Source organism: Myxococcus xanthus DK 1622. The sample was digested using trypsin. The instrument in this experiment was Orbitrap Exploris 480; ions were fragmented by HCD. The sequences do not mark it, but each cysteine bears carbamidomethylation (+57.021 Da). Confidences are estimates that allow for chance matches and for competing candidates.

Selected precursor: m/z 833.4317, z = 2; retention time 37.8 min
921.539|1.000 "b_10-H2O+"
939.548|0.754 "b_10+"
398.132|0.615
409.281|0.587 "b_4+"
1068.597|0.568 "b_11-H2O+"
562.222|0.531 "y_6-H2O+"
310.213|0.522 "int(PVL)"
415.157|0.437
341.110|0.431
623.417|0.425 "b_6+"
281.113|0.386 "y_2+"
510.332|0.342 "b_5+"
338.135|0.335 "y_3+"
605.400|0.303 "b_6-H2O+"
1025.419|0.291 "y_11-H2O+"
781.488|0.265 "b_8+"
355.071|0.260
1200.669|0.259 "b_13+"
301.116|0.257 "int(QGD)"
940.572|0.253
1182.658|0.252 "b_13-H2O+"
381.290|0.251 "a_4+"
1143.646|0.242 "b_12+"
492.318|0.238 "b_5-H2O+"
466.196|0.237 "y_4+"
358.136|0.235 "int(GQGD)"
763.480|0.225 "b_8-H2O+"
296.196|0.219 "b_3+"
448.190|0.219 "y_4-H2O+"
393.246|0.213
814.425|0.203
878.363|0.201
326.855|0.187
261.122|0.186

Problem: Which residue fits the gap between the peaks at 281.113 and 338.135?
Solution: The spacing of 57.022 matches glycine (G), whose residue mass is 57.021.

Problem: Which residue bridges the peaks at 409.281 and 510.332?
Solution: The gap equals 101.051 and corresponds to threonine (T), which has a residue mass of 101.048.

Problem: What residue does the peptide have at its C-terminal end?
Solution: F = phenylalanine.

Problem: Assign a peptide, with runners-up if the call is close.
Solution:
* VPVLTLGTGTFGGQGDF	99%

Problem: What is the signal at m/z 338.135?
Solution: That's y_3+ at m/z 338.135, in other words the last 3 residues (GDF), charge 1+.

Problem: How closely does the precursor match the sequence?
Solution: Since the calculated m/z is 833.4278, the error works out to +4.7 ppm.

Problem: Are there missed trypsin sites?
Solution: Zero missed sites.